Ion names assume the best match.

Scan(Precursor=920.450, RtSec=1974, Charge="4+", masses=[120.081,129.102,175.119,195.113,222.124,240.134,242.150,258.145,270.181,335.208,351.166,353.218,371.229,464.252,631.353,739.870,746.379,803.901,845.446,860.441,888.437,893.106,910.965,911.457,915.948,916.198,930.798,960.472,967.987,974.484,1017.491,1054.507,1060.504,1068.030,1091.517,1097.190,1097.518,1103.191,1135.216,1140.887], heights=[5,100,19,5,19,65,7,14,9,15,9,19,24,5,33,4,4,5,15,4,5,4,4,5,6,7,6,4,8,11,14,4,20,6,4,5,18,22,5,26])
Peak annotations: 175.119 = y1 +R | 631.353 = y6 | 746.379 = y7 +D | 845.446 = y8 +V | 960.472 = y9 +D | 739.870 = y13(2+) | 803.901 = y14(2+) +Q | 860.441 = y15(2+) +L | 910.965 = y16(2+) +T | 967.987 = y17(2+) +N | 1068.030 = y19(2+) +AE | 893.106 = y23(3+) | 930.798 = y24(3+) +L | 974.484 = y25(3+) +M | 1017.491 = y26(3+) +E | 1060.504 = y27(3+) +E | 1103.191 = y28(3+) +Q | 1140.887 = y29(3+) +L | 258.145 = b2 +EK | 371.229 = b3 +L | 1054.507 = b26(3+) | 240.134 = b2-H2O | 353.218 = b3-H2O | 1091.517 = b18-H2O(2+) | 915.948 = precursor-NH3(4+) | 242.150 = int(LQ) | 120.081 = imm F | 916.198 = precursor-NH3(4+) isotope
Best hit: EKLQEEMLQREEAENTLQSFRQDVDNASLAR picked at isotope +1 (confidence 0.80) / EKLQEEMLQ(deam)REEAENTLQSFRQDVDNASLAR (confidence 0.05)
From protein: Vimentin (VIM, P08670)
Protein positions: 187-217
Observed mass: 3677.771 Da (M+1 peak)

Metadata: Sample origin: Homo sapiens. Conditions of this sample: material: breast tissue section, tumor-distant; clinical group: breast adenocarcinoma; method: label-free LC-MS/MS, Q Exactive. enzyme=trypsin. The method of fragmentation was HCD.